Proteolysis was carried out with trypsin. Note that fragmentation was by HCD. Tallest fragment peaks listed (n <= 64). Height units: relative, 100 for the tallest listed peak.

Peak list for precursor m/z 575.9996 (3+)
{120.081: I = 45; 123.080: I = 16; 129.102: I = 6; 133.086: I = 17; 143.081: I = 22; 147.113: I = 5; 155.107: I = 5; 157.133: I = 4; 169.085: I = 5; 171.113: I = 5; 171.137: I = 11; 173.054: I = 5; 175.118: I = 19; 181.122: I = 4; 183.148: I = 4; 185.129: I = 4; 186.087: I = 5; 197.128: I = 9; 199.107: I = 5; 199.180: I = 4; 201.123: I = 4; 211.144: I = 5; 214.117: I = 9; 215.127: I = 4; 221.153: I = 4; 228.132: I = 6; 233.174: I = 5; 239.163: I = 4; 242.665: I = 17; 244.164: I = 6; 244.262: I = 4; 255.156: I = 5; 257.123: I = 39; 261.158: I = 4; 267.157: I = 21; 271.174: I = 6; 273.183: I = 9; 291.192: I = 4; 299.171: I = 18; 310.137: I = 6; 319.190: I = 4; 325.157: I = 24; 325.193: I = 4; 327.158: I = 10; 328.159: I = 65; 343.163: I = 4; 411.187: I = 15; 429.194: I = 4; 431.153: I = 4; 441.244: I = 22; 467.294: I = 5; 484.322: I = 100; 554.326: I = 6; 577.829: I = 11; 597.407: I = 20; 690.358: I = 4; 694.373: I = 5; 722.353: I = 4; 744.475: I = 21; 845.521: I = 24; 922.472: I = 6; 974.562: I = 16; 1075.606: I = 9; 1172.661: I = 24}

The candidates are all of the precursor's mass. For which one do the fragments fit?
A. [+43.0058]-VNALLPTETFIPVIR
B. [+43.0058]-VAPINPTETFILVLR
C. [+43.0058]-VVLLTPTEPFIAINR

(A)
Count the b and y ions that match: 14 for A, 3 for B and 2 for C.

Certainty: secure, 99%
What each peak is:
  120.08 imm F
  143.08 b1
  157.13 int. AL-CO
  171.11 int. PT-CO
  175.12 y1
  183.15 int. LP-CO
  185.13 int. AL
  186.09 int. NA
  197.13 int. PV
  199.11 int. PT
  211.14 int. LP
  242.67 y4²⁺
  257.12 b2
  261.16 int. FI
  271.17 y2-NH3
  299.17 int. NAL
  328.16 b3
  429.19 int. PTET
  441.24 b4
  467.29 y4-NH3
  484.32 y4
  554.33 b5
  577.83 y10-H2O²⁺
  597.41 y5
  744.48 y6
  845.52 y7
  974.56 y8
  1075.61 y9
  1172.66 y10